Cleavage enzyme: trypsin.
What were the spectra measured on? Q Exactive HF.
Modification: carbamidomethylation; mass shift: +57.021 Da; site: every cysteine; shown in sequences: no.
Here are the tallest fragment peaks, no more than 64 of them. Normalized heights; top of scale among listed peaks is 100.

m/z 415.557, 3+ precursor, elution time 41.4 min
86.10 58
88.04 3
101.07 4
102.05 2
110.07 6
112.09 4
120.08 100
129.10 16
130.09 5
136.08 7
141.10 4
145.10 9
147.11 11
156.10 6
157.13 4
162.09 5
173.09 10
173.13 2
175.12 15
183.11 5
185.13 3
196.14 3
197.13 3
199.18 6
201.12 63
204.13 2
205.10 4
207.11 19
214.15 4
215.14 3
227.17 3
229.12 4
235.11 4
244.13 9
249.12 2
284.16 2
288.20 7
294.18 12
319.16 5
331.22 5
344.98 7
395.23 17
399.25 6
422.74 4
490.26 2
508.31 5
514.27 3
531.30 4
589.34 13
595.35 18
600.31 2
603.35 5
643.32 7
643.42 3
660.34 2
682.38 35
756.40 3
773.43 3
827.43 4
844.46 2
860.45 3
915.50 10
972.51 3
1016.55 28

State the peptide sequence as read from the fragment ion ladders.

At charge 3+, a precursor m/z of 415.557 gives a neutral mass of 1243.649 Da.

Stepping through the y ions from the C-terminus, beginning from water plus a proton (19.018):
y1 175.12: +156.10 = R
y2 331.22: +156.10 = R
y4 531.30: +200.08 = a mass that would fit A + E
y5 660.34: +129.04 = E
y6 773.43: +113.09 = L/I
y7 844.46: +71.03 = A
y8 915.50: +71.04 = A
y9 1016.55: +101.05 = T
Taking the last y ion from MH+ leaves 228.11 = a mass that would fit D + L/I, or E + V, or M + P

Together the steps give [228.11 Da]TAALE[200.08 Da]RR, with each open stretch written as its mass. Read L as L or I.

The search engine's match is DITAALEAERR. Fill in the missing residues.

228.11: DI, 228.111 by calculation
200.08: AE, 200.080 by calculation
The peptide's calculated mass is 1243.652 Da.

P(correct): 99%
Annotation:
| m/z | ion |
|---|---|
| 175.12 | y1 |
| 331.22 | y2 |
| 531.30 | y4 |
| 660.34 | y5 |
| 773.43 | y6 |
| 844.46 | y7 |
| 422.74 | y7^2 |
| 915.50 | y8 |
| 1016.55 | y9 |
| 229.12 | b2 |
| 514.27 | y4-NH3 |
| 643.32 | y5-NH3 |
| 756.40 | y6-NH3 |
| 827.43 | y7-NH3 |
| 88.04 | a1 |
| 201.12 | a2 |
| 244.13 | int(TAA) |
| 86.10 | Imm-L/I |
| 102.05 | Imm-E |
| 112.09 | Imm-R-NH3 |